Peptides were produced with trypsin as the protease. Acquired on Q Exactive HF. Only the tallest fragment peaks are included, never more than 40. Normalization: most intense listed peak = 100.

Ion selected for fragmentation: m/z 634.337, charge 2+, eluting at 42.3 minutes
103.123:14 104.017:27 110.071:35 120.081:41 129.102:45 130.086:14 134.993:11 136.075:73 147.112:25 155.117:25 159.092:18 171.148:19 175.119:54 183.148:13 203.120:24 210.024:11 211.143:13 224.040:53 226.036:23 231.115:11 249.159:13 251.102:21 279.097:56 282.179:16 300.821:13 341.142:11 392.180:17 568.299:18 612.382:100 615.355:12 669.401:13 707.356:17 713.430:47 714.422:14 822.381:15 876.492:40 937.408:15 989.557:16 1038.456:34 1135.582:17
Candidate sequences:
  YDLYTPGALVR (0.99)
Modifications: none; Molecular formula: C59H90N14O17; Backbone bonds with an ion: 5 of 10; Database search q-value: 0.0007; Neutral mass: 1266.659 Da; Order not shown by the fragments: Y1-D2, P6-V10
Assignments: imm. Y 136.075 | y(1) 175.119 | a(2) 251.102 | b(2) 279.097 | b(3) 392.180 | y(6) 612.382 | y(7) 713.430 | y(8) 876.492